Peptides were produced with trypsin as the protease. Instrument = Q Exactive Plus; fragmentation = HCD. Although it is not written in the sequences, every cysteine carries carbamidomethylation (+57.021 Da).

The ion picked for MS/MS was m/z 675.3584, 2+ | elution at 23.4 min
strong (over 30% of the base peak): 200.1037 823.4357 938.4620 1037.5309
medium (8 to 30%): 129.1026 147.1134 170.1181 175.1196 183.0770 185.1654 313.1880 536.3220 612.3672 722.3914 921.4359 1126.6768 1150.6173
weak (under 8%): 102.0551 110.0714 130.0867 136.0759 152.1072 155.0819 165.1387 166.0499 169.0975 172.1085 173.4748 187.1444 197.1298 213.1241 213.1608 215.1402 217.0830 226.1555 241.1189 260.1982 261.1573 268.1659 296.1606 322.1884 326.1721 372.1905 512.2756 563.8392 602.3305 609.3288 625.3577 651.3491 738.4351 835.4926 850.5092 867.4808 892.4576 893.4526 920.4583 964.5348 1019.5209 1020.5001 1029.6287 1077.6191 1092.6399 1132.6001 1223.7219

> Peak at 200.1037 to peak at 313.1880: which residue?
The match is leucine or isoleucine (L/I): gap 113.0843, residue mass 113.0841.

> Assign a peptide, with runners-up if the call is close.
AQLVDTADK[+86.0368]FR
Match confidence: very likely, 90%
Not ruled out: none

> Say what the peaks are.
a2	172.1085
y1	175.1196
b2-NH3	183.0770
int(LV-CO)	185.1654
b2	200.1037
int(LV)	213.1608
int(DT)	217.0830
b3-NH3	296.1606
b3	313.1880
y2	322.1884
y3	536.3220
y4	651.3491
y5	722.3914
y6	823.4357
y7-H2O	920.4583
y7-NH3	921.4359
y7	938.4620
y8-H2O	1019.5209
y8-NH3	1020.5001
y8	1037.5309
y9-H2O	1132.6001
y9	1150.6173

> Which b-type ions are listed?
b2 and b3.